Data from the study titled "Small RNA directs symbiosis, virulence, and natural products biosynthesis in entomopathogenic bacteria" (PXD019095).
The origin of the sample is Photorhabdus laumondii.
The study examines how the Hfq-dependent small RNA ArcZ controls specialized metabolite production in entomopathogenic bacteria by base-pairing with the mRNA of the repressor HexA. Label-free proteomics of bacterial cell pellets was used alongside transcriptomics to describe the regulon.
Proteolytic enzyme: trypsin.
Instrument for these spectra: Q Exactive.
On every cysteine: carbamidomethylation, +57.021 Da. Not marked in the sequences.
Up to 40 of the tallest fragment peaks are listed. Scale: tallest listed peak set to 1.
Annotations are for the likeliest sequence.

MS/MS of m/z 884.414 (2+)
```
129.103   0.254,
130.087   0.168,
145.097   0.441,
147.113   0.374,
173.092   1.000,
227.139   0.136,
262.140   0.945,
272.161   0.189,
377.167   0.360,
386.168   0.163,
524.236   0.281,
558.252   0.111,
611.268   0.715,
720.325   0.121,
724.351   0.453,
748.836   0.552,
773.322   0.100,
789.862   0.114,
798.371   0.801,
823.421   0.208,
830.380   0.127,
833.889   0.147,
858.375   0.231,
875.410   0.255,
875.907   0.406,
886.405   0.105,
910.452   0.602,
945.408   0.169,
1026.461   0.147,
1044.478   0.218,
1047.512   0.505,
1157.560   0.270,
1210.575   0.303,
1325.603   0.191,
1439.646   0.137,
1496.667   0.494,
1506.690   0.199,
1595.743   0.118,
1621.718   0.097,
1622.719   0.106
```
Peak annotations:
- y1, 147.113
- y2, 262.140
- y3, 377.167
- y4, 524.236
- y5, 611.268
- y6, 724.351
- y7, 823.421
- y8, 910.452
- y9, 1047.512
- y10, 1210.575
- y11, 1325.603
- y12, 1439.646
- y12^2+, 720.325
- y13, 1496.667
- y13^2+, 748.836
- y14, 1595.743
- y14^2+, 798.371
- y15^2+, 833.889
- b2, 173.092
- b3, 272.161
- b6, 558.252
- b8, 858.375
- b9, 945.408
- b10, 1044.478
- b11, 1157.560
- b14, 1506.690
- b15, 1621.718
- y1-H2O, 129.103
- y1-NH3, 130.087
- y14-NH3^2+, 789.862
- b10-H2O, 1026.461
- a2, 145.097
- a8, 830.380
- precursor-H2O^2+, 875.410
- precursor-NH3^2+, 875.907
- int(VGND), 386.168
- b15 13C, 1622.719
Hits: {"TAVGNDYHSVLSFDDK": "secure, 99%"}
Chemical formula: C77H114N20O28
Theoretical neutral mass: 1766.8111 Da
Bond coverage: 15 of 15
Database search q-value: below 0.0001
Order taken from the database: none